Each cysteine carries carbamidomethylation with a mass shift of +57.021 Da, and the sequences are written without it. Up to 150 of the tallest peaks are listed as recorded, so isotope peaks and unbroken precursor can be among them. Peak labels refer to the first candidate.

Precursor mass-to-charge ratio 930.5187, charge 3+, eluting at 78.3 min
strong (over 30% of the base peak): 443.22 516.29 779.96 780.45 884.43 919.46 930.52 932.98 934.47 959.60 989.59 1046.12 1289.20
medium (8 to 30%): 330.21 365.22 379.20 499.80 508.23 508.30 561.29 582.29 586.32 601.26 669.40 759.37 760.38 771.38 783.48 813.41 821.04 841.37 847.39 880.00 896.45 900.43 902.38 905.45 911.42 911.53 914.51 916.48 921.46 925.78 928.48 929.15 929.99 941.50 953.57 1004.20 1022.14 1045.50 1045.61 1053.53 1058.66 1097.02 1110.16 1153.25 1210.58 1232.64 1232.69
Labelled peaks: y9 (959.60) | y10 +V (1058.66) | y19²⁺ (953.57) | y21²⁺ +LA (1045.61) | y25²⁺ (1289.20) | b4 (443.22) | b7 +EQL (813.41) | b8 +A (884.43) | p³⁺ (930.52) | y21²⁺ M+1 (1046.12)
Assignment: LVDDEQLAELVAAHGAVVPLVGLLYGK (90%)
Molecular formula: C128H209N31O38
Calculated mass: 2788.5375 Da
Precursor error: -1.2 ppm
Share of listed intensity explained: 25%
Backbone bonds with an ion: 7 of 26
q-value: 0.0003
Observed mass: 2788.534 Da
Residues whose order the peaks leave open: L1-V2, E5-Q6, E9-V17, P19-K27

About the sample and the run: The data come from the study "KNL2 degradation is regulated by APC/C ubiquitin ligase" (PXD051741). Material from Arabidopsis thaliana was analysed. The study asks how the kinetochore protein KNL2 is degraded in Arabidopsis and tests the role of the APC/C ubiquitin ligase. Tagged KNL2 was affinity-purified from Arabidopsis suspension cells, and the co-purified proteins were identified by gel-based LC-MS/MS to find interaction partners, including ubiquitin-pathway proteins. GS-tagged KNL2 was affinity-purified on IgG magnetic beads from PSB-D cell extracts, separated by SDS-PAGE, and the gel lanes were sliced and digested in-gel with trypsin. Peptides were run on a C18 nanoLC coupled to a maXis plus UHR-QTOF with DDA and CID. The protease here was trypsin. Mass spectrometer used: maXis.